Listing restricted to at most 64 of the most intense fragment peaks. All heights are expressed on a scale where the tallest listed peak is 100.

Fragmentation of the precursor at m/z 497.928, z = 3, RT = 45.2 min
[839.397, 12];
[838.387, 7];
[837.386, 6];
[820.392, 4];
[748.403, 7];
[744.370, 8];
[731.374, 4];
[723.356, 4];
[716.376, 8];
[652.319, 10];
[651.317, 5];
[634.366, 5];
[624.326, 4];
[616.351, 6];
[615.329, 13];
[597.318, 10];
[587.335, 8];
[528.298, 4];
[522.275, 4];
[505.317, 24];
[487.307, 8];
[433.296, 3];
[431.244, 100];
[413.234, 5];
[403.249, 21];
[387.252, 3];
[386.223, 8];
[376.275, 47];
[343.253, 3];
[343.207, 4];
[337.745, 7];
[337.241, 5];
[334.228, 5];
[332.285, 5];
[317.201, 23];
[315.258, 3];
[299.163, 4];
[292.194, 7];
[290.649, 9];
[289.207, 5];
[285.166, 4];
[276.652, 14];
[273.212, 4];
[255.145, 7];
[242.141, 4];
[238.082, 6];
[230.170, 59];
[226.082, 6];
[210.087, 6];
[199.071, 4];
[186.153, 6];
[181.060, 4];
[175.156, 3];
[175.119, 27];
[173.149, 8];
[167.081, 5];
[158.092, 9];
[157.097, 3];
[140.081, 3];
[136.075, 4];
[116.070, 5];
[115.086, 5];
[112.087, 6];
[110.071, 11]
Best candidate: [TMT6plex]-SNPSENEEK[TMT6plex] (0.99)
Chemical formula: C56[13C]8H104N14[15N]2O24 | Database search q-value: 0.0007 | Taxon: Homo sapiens | Precursor neutral mass: 1490.762 Da | Order not fixed by the main ion series: none
Identified fragments:
[839.397, 12] (?);
[838.387, 7] (?);
[837.386, 6] (?);
[820.392, 4] (?);
[748.403, 7] (y4+);
[744.370, 8] (b5+);
[731.374, 4] (y4-NH3+);
[723.356, 4] (?);
[716.376, 8] (a5+);
[652.319, 10] (?);
[651.317, 5] (?);
[634.366, 5] (y3+);
[624.326, 4] (?);
[616.351, 6] (y3-H2O+);
[615.329, 13] (b4+);
[597.318, 10] (b4-H2O+);
[587.335, 8] (a4+);
[528.298, 4] (b3+);
[522.275, 4] (?);
[505.317, 24] (y2+);
[487.307, 8] (y2-H2O+);
[433.296, 3] (?);
[431.244, 100] (b2+);
[413.234, 5] (b2-H2O+);
[403.249, 21] (a2+);
[387.252, 3] (?);
[386.223, 8] (?);
[376.275, 47] (y1+);
[343.253, 3] (?);
[343.207, 4] (?);
[337.745, 7] (?);
[337.241, 5] (?);
[334.228, 5] (?);
[332.285, 5] (?);
[317.201, 23] (b1+);
[315.258, 3] (?);
[299.163, 4] (?);
[292.194, 7] (?);
[290.649, 9] (?);
[289.207, 5] (a1+);
[285.166, 4] (?);
[276.652, 14] (?);
[273.212, 4] (?);
[255.145, 7] (?);
[242.141, 4] (?);
[238.082, 6] (?);
[230.170, 59] (intact tag);
[226.082, 6] (?);
[210.087, 6] (?);
[199.071, 4] (?);
[186.153, 6] (?);
[181.060, 4] (?);
[175.156, 3] (?);
[175.119, 27] (?);
[173.149, 8] (?);
[167.081, 5] (?);
[158.092, 9] (?);
[157.097, 3] (?);
[140.081, 3] (?);
[136.075, 4] (?);
[116.070, 5] (?);
[115.086, 5] (?);
[112.087, 6] (?);
[110.071, 11] (?)

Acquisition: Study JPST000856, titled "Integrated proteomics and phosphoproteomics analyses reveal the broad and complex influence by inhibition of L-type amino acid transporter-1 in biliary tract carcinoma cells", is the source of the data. The sample under study is from Homo sapiens. Recorded for this sample: strain: HuCCT1; material: biliary tract cancer cells; extract: whole proteome. For digestion, trypsin was used. Mass spectrometer used: Q Exactive.